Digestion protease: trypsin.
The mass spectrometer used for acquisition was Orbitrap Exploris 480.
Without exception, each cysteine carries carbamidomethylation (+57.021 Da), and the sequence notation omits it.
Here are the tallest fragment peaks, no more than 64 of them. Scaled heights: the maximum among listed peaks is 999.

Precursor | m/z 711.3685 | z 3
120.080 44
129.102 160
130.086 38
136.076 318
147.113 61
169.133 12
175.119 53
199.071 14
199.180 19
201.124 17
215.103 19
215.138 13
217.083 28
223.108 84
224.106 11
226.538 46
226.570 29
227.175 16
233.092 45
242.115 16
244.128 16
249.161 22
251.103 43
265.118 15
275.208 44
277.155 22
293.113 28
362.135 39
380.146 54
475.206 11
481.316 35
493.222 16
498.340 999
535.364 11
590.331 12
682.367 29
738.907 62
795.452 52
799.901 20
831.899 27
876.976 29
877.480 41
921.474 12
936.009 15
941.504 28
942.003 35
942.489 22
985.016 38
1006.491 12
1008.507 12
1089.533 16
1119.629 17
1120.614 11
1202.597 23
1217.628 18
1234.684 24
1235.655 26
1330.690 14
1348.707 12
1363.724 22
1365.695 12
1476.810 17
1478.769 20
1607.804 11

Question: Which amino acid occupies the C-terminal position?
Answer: Lysine (K)

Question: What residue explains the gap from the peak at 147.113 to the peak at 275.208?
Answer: The residue mass of lysine (K) is 128.095, which matches the gap of 128.095.

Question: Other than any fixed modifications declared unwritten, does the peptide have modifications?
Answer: No, nothing to report.

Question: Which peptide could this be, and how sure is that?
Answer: YSEYLLEDEAIRDFIKK 0.99

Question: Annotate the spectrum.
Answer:
120.080: immonium F
129.102: y1-H2O
130.086: y1-NH3
136.076: immonium Y
147.113: y1
223.108: a2
233.092: b2-H2O
251.103: b2
275.208: y2
362.135: b3-H2O
380.146: b3
535.364: y4
682.367: y11++
738.907: y12++
795.452: y13++
876.976: y14++
877.480: y14++ isotope
941.504: y15++
942.003: y15++ isotope
985.016: y16++
1234.684: y10
1363.724: y11
1476.810: y12

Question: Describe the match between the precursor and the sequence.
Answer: Calc. m/z 711.3685, error 0.0 ppm.

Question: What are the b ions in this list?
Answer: b2 and b3.

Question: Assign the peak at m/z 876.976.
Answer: m/z 876.976: y14++, the last 14 residues (YLLEDEAIRDFIKK), charge 2+.

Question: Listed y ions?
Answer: y1, y2, y4, y10, y11, y12, y13, y14, y15 and y16.